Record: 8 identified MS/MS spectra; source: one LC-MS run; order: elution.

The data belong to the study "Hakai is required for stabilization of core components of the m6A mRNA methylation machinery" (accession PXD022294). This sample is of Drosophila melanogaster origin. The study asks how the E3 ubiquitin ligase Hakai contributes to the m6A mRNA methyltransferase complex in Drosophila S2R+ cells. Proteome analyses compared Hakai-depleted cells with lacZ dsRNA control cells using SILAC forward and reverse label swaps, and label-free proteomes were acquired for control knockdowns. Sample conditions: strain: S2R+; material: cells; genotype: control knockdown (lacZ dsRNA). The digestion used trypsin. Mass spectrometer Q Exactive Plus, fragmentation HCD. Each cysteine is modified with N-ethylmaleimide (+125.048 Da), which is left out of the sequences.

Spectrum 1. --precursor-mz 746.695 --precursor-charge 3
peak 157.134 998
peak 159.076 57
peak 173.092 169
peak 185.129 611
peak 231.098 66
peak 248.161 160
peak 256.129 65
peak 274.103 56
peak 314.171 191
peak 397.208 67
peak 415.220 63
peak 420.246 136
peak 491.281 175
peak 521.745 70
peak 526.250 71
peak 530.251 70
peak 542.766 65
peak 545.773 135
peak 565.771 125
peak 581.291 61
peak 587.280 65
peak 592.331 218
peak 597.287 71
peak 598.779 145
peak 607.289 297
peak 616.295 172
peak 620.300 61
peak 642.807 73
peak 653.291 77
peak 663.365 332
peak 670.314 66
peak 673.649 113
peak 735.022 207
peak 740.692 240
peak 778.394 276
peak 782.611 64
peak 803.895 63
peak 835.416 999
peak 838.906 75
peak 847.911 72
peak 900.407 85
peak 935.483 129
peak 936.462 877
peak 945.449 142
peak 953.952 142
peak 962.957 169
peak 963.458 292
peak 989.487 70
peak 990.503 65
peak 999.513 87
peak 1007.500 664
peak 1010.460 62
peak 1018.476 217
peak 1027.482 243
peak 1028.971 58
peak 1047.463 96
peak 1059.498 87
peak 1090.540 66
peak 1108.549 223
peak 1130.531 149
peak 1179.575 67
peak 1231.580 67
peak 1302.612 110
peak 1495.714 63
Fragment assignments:
- y2, 248.161
- y4, 420.246
- y5, 491.281
- y6, 592.331
- y7, 663.365
- y8, 778.394
- y9, 835.416
- y10, 936.462
- y11, 1007.500
- y12, 1108.549
- y13, 1179.575
- y18++, 847.911
- y20++, 962.957
- y21++, 1027.482
- b2, 185.129
- b3, 314.171
- b4, 415.220
- b9, 945.449
- b10, 1059.498
- b10++, 530.251
- b11, 1130.531
- b11++, 565.771
- b12, 1231.580
- b12++, 616.295
- b13, 1302.612
- y11-H2O, 989.487
- y12-H2O, 1090.540
- y12-H2O++, 545.773
- y13-H2O++, 581.291
- y18-H2O++, 838.906
- y20-H2O++, 953.952
- y21-H2O++, 1018.476
- b4-H2O, 397.208
- b5-H2O, 526.250
- b6-H2O, 597.287
- b12-H2O++, 607.289
- b13-H2O++, 642.807
- a2, 157.134
- precursor-H2O+++, 740.692
- TG internal, 159.076
- AT internal, 173.092
- ET internal, 231.098
- TGD internal, 274.103
- y20++ M+1, 963.458
Plausible peptides:
- ALETEAKN[+0.9840]SNATATGDATATATK [0.95]
Neutral mass: 2237.063 Da
Order not fixed by the main ion series: A1-L2, A6-S9, T20-A21, T22-K23

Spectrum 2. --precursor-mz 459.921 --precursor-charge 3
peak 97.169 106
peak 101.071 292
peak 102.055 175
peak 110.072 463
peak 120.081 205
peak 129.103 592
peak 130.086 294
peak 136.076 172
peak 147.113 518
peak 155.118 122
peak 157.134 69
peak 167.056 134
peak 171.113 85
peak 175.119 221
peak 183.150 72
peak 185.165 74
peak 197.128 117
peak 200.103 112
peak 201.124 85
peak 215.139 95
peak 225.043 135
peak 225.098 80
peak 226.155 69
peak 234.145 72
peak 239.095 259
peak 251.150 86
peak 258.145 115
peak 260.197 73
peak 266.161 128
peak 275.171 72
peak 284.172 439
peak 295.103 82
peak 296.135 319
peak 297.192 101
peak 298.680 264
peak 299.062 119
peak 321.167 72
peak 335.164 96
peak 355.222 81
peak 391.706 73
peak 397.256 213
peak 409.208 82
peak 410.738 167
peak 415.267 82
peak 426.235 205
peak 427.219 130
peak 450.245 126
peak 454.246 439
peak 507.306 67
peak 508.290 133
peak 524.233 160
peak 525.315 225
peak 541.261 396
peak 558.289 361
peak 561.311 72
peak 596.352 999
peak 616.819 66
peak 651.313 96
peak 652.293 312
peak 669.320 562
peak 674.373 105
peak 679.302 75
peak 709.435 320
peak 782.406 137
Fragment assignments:
- y1, 147.113
- y2, 284.172
- y3, 397.256
- y4, 525.315
- y5, 596.352
- y5++, 298.680
- y6, 709.435
- y6++, 355.222
- b1, 155.118
- b2, 226.155
- b3, 297.192
- b4, 426.235
- b5, 541.261
- b6, 669.320
- b6++, 335.164
- b7, 782.406
- b7++, 391.706
- y1-H2O, 129.103
- y1-NH3, 130.086
- y2-H2O, 266.161
- y4-H2O, 507.306
- y4-NH3, 508.290
- y7-NH3++, 410.738
- b4-NH3, 409.208
- b5-NH3, 524.233
- b6-H2O, 651.313
- b6-NH3, 652.293
- precursor-NH3+++, 454.246
- AQ internal, 200.103
- IH internal, 251.150
- AQIH internal, 450.245
- immonium Q, 101.071
- immonium E, 102.055
- immonium H, 110.072
Plausible peptides:
- [+26.0157]-KAAEDQLAQIHK [0.90]
Neutral mass: 1376.741 Da
Order not fixed by the main ion series: none

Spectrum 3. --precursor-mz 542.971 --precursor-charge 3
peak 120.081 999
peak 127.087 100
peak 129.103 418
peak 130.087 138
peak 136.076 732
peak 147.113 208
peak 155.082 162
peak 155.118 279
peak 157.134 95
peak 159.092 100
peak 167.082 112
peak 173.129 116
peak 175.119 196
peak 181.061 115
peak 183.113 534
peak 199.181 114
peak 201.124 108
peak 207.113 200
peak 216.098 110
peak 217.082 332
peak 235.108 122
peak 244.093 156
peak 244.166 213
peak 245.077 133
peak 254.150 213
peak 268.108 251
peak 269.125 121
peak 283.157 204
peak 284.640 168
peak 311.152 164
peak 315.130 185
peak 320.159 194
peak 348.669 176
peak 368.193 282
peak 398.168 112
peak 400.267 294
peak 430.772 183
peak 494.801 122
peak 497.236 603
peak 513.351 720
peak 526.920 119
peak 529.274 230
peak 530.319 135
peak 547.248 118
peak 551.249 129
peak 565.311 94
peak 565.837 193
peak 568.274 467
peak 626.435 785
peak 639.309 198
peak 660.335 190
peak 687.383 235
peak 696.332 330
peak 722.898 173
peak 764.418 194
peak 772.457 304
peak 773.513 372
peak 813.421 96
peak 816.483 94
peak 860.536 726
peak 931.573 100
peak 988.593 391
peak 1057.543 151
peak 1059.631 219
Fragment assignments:
- y1, 147.113
- y2, 244.166
- y3, 400.267
- y4, 513.351
- y5, 626.435
- y7, 860.536
- y7++, 430.772
- y8, 931.573
- y9, 988.593
- y9++, 494.801
- y10, 1059.631
- y10++, 530.319
- y11++, 565.837
- y13++, 687.383
- y14++, 722.898
- b2, 183.113
- b3, 254.150
- b4, 368.193
- b5, 497.236
- b6, 568.274
- b7, 639.309
- b8, 696.332
- y1-H2O, 129.103
- y1-NH3, 130.087
- b6-NH3, 551.249
- a2, 155.118
- SF-CO internal, 207.113
- GAS internal, 216.098
- SF internal, 235.108
- NE internal, 244.093
- ANE internal, 315.130
- immonium F, 120.081
Plausible peptides:
- [+26.0157]-VGANEAAGASFLIRPK [0.85]
Neutral mass: 1625.891 Da
Order not fixed by the main ion series: V1-G2, S10-F11

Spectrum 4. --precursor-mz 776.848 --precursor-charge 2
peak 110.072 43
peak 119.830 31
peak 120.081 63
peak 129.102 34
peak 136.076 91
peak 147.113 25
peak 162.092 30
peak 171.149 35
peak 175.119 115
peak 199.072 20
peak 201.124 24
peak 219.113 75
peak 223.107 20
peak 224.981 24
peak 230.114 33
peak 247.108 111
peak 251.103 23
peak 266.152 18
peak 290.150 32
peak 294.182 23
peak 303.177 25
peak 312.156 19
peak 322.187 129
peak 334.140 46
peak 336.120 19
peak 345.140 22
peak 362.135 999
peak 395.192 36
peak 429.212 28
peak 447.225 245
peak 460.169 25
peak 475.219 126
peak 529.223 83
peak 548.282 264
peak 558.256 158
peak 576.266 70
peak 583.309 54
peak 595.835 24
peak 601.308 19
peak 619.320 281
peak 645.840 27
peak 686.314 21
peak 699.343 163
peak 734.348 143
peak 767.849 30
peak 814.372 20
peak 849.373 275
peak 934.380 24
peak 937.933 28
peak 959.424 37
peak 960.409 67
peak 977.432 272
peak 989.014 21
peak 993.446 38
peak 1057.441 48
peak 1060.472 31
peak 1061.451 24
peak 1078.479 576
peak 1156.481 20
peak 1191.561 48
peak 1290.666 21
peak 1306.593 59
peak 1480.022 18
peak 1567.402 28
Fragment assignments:
- y1, 175.119
- y2, 322.187
- y4, 548.282
- y5, 619.320
- y6, 734.348
- y7, 849.373
- y8, 977.432
- y9, 1078.479
- y10, 1191.561
- y11, 1306.593
- b2, 247.108
- b3, 362.135
- b4, 475.219
- b5, 576.266
- b8, 934.380
- y5-H2O, 601.308
- y8-H2O, 959.424
- y8-NH3, 960.409
- y9-H2O, 1060.472
- y9-NH3, 1061.451
- b5-H2O, 558.256
- b6-H2O, 686.314
- a1, 162.092
- a2, 219.113
- a3, 334.140
- a4, 447.225
- precursor-H2O++, 767.849
- TQ internal, 230.114
- TQD internal, 345.140
- TQDD internal, 460.169
- immonium F, 120.081
- immonium Y, 136.076
Plausible peptides:
- [+26.0157]-YGDITQDDAPEFR [0.90]
Neutral mass: 1551.681 Da
Order not fixed by the main ion series: Y1-G2, P10-E11

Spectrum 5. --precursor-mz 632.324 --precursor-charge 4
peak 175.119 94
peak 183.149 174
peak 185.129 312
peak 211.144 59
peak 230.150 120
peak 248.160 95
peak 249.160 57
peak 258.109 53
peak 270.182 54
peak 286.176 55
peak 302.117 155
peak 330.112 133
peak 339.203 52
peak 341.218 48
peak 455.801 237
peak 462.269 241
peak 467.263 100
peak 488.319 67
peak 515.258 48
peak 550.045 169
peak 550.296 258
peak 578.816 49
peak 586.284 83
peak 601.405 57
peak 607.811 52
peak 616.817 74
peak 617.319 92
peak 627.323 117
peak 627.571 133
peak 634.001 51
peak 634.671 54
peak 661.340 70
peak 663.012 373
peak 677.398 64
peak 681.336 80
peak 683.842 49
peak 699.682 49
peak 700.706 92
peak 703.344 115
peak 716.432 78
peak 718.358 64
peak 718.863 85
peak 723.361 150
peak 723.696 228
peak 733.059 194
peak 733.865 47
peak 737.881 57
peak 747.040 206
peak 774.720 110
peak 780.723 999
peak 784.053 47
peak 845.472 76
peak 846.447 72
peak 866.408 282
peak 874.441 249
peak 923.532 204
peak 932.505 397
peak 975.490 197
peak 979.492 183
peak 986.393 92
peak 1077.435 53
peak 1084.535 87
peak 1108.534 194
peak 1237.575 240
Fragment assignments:
- y2, 248.160
- y5, 703.344
- y6, 866.408
- y7, 979.492
- y8, 1108.534
- y9, 1237.575
- y11++, 733.865
- y15+++, 661.340
- y16+++, 699.682
- y17++, 1084.535
- y17+++, 723.361
- y18+++, 747.040
- y19+++, 780.723
- b2, 185.129
- b3, 286.176
- y2-H2O, 230.150
- b4-H2O, 339.203
- precursor-H2O++++, 627.323
- precursor-NH3++++, 627.571
- AAD internal, 258.109
- y17+++ M+1, 723.696
Plausible peptides:
- AITAADRPYVTKEELYCNLTK picked at isotope +2 [0.99]
Neutral mass: 2525.267 Da (M+2 peak)
Order not fixed by the main ion series: A1-I2, R7-V10, T11-K12, C17-L19, T20-K21

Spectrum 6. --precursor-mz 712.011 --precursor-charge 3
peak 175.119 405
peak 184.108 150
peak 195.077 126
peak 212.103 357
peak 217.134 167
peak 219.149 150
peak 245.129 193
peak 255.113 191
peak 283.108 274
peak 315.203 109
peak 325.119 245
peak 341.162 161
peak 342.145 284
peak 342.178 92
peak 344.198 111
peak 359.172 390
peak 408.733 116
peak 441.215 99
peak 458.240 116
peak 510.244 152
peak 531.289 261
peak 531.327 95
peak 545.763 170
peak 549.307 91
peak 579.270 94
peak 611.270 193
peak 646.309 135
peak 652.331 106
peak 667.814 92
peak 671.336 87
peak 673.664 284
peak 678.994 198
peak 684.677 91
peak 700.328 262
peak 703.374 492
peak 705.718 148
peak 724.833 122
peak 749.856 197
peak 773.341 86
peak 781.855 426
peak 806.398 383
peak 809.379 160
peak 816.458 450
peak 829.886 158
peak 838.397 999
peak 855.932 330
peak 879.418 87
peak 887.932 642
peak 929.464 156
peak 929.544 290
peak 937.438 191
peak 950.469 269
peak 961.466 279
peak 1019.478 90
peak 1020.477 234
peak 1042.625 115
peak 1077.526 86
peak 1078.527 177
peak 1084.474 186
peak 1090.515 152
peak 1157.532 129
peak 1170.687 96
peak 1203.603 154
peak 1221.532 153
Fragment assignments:
- y1, 175.119
- y4, 531.289
- y6, 809.379
- y7, 937.438
- y8, 1084.474
- y9, 1221.532
- y9++, 611.270
- y10++, 667.814
- y11++, 724.833
- y12++, 781.855
- y13++, 838.397
- y14++, 887.932
- y15++, 961.466
- y16+++, 673.664
- b2, 212.103
- b3, 359.172
- b4, 458.240
- y8-CH4SO, 1020.477
- y9-CH4SO, 1157.532
- y9-CH4SO++, 579.270
- y12-CH4SO++, 749.856
- y12-NH3++, 773.341
- y13-CH4SO++, 806.398
- y13-NH3++, 829.886
- y14-CH4SO++, 855.932
- y14-NH3++, 879.418
- y15-CH4SO++, 929.464
- b2-NH3, 195.077
- b3-H2O, 341.162
- b3-NH3, 342.145
- b4-NH3, 441.215
- a2, 184.108
- PF-CO internal, 217.134
- PF internal, 245.129
- LNN internal, 342.178
- PFV internal, 344.198
Plausible peptides:
- NPFVLNNLHM[+15.9949]QYDIQDR picked at isotope +1 [0.99]
Neutral mass: 2133.011 Da (M+1 peak)
Order not fixed by the main ion series: Y12-D13, I14-D16

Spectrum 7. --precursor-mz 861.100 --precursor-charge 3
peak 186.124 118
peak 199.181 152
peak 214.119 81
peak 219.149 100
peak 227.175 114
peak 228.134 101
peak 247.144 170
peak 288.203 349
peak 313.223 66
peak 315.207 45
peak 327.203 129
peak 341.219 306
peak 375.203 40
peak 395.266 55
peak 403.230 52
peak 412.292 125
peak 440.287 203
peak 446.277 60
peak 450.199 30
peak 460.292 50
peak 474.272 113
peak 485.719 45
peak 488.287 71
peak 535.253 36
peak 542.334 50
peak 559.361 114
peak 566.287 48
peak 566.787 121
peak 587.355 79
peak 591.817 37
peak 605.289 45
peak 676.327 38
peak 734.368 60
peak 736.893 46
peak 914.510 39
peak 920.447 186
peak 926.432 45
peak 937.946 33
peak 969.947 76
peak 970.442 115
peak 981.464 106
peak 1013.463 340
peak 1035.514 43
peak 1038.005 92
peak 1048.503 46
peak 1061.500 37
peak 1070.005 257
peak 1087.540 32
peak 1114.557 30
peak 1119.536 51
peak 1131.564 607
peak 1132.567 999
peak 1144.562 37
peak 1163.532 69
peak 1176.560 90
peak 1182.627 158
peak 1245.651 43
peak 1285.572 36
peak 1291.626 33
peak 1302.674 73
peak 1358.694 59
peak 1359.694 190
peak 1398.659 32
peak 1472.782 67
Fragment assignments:
- y2, 288.203
- y3, 403.230
- y5, 605.289
- y6, 676.327
- y8, 920.447
- y9, 1048.503
- y10, 1163.532
- y11, 1291.626
- y16++, 926.432
- y17++, 969.947
- y18++, 1013.463
- y19++, 1070.005
- y20++, 1119.536
- y21++, 1176.560
- b2, 227.175
- b3, 341.219
- b4, 440.287
- y17-CH4SO++, 937.946
- y18-CH4SO++, 981.464
- y19-CH4SO++, 1038.005
- y19-NH3++, 1061.500
- y20-CH4SO++, 1087.540
- y21-CH4SO++, 1144.562
- a2, 199.181
- a3, 313.223
- a4, 412.292
- LNV internal, 327.203
- y17++ M+1, 970.442
Plausible peptides:
- LLNVISSGENM[+15.9949]LKDQPFASDDIR picked at isotope +3 [0.99]
Neutral mass: 2580.278 Da (M+3 peak)
Order not fixed by the main ion series: G8-L12, P16-F17, S19-D20, I22-R23

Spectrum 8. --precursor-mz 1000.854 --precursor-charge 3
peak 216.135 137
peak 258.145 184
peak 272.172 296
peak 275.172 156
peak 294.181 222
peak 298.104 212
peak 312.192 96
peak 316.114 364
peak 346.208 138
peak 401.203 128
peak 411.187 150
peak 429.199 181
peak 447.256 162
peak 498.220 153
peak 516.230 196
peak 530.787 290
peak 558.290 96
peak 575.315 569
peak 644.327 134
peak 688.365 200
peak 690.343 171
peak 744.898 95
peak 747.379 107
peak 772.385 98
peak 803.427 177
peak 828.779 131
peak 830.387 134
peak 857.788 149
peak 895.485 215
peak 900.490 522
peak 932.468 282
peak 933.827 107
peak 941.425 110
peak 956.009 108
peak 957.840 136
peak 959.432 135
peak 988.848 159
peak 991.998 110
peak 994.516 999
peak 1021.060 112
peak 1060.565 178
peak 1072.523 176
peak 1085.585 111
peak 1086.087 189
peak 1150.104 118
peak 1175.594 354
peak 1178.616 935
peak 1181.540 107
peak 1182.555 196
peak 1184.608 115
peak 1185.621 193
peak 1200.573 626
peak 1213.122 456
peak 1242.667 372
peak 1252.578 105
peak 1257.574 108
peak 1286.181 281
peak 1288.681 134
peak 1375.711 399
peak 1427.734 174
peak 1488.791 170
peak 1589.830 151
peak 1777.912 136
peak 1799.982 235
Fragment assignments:
- y2, 275.172
- y3, 346.208
- y4, 447.256
- y5, 575.315
- y6, 690.343
- y7, 803.427
- y8, 932.468
- y9, 1060.565
- y9++, 530.787
- y10, 1175.594
- y11, 1288.681
- y12, 1375.711
- y12++, 688.365
- y13, 1488.791
- y13++, 744.898
- y14, 1589.830
- y16, 1799.982
- y16++, 900.490
- y18++, 1021.060
- y19++, 1085.585
- y20++, 1150.104
- y21++, 1178.616
- y22++, 1242.667
- y23++, 1286.181
- y24+++, 895.485
- y25+++, 933.827
- b3, 316.114
- b4, 429.199
- b5, 516.230
- b6, 644.327
- b8, 830.387
- b9, 959.432
- b10, 1072.523
- b11, 1200.573
- b22++, 1213.122
- y2-NH3, 258.145
- y5-NH3, 558.290
- y17-NH3++, 956.009
- b3-H2O, 298.104
- b4-H2O, 411.187
- b5-H2O, 498.220
- b9-H2O, 941.425
- b11-H2O, 1182.555
- b14-H2O++, 747.379
- a4, 401.203
- precursor-H2O+++, 994.516
- SK internal, 216.135
- PLT-H2O internal, 294.181
- PLT internal, 312.192
- y19++ M+1, 1086.087
Plausible peptides:
- EADLSKGEELQPLTLSLDKELDQTAQK picked at isotope +1 [0.99]
Neutral mass: 2999.540 Da (M+1 peak)
Order not fixed by the main ion series: E1-A2, P12-L13, Q26-K27